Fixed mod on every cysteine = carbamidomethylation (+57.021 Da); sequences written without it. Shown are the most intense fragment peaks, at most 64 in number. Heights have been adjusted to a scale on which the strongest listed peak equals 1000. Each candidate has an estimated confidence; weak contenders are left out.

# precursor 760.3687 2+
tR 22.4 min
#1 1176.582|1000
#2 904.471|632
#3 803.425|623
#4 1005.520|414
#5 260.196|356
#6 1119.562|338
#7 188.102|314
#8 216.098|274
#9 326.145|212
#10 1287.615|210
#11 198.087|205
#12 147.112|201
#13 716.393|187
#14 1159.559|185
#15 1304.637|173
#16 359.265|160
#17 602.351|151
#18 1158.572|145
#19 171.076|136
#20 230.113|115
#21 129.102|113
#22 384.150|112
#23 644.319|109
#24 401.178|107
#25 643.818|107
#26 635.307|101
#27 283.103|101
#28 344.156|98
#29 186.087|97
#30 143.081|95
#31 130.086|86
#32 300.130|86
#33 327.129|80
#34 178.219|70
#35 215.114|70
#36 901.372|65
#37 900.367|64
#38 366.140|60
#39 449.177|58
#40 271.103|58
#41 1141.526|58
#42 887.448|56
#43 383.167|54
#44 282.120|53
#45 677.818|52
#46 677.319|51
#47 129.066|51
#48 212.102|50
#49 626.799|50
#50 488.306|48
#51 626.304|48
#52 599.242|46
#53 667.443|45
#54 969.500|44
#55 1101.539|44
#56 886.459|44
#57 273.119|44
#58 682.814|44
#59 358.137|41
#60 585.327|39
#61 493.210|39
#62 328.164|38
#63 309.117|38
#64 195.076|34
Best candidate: NTQGNTTSNNEVLK, 99%
Mods: none
Elemental formula: C60H102N20O26
Theoretical neutral mass: 1518.7274 Da
Mass error: -3.0 ppm
Intensity explained: 82%
Backbone bonds with an ion: 12 of 13
Taxon: Flavobacterium johnsoniae
Neutral mass: 1518.723 Da
Order not fixed by the main ion series: N1-T2
Fragment assignments:
#1 1176.582|1000 [y11]
#2 904.471|632 [y8]
#3 803.425|623 [y7]
#4 1005.520|414 [y9]
#5 260.196|356 [y2]
#6 1119.562|338 [y10]
#7 188.102|314 [a2]
#8 216.098|274 [b2]
#9 326.145|212 [b3-H2O]
#10 1287.615|210 [y12-NH3]
#11 198.087|205 [b2-H2O]
#12 147.112|201 [y1]
#13 716.393|187 [y6]
#14 1159.559|185 [y11-NH3]
#15 1304.637|173 [y12]
#16 359.265|160 [y3]
#17 602.351|151 [y5]
#18 1158.572|145 [y11-H2O]
#19 171.076|136 [?]
#20 230.113|115 [internal-TQ]
#21 129.102|113 [y1-H2O]
#22 384.150|112 [b4-NH3]
#23 644.319|109 [y12-H2O(2+)+i]
#24 401.178|107 [b4]
#25 643.818|107 [y12-H2O(2+)]
#26 635.307|101 [?]
#27 283.103|101 [?]
#28 344.156|98 [b3]
#29 186.087|97 [internal-QG]
#30 143.081|95 [?]
#31 130.086|86 [y1-NH3]
#32 300.130|86 [internal-QGN]
#33 327.129|80 [b3-NH3]
#34 178.219|70 [?]
#35 215.114|70 [?]
#36 901.372|65 [?]
#37 900.367|64 [?]
#38 366.140|60 [?]
#39 449.177|58 [?]
#40 271.103|58 [?]
#41 1141.526|58 [?]
#42 887.448|56 [y8-NH3]
#43 383.167|54 [b4-H2O]
#44 282.120|53 [?]
#45 677.818|52 [?]
#46 677.319|51 [?]
#47 129.066|51 [?]
#48 212.102|50 [internal-TQ-H2O]
#49 626.799|50 [?]
#50 488.306|48 [y4]
#51 626.304|48 [?]
#52 599.242|46 [b6-NH3]
#53 667.443|45 [?]
#54 969.500|44 [?]
#55 1101.539|44 [?]
#56 886.459|44 [y8-H2O]
#57 273.119|44 [internal-GNT]
#58 682.814|44 [?]
#59 358.137|41 [internal-NNE]
#60 585.327|39 [y5-NH3]
#61 493.210|39 [?]
#62 328.164|38 [?]
#63 309.117|38 [?]
#64 195.076|34 [?]

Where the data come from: Derived from Flavobacterium johnsoniae UW101. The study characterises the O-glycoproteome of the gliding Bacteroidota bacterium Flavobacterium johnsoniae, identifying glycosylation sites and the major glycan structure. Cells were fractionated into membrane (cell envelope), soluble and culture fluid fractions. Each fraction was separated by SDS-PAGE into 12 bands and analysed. Conditions of this sample: strain: UW101; extract: SDS-PAGE gel bands, trypsin digest. The protein sample was treated with trypsin for digestion. Recorded on Orbitrap Fusion Lumos.